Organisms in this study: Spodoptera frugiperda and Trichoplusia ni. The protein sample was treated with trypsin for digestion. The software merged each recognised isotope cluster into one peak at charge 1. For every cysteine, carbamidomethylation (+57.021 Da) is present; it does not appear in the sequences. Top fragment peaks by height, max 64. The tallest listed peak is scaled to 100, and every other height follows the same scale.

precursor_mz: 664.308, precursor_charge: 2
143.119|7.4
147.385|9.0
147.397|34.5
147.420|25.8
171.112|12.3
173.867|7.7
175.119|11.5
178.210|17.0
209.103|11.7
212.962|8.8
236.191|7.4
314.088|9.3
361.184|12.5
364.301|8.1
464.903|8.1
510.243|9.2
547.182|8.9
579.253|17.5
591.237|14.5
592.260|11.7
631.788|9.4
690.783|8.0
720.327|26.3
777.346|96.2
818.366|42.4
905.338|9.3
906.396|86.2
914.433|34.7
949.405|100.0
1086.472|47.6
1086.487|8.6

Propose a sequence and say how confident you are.
AVAHMNIDDEGR
P(correct): 99%

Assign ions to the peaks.
a2+ = 143.119 | b2+ = 171.112 | y1+ = 175.119 | y3+ = 361.184 | y10++ = 579.253 | y5+ = 591.237 | y7+ = 818.366 | y8+ = 949.405 | y9+ = 1086.472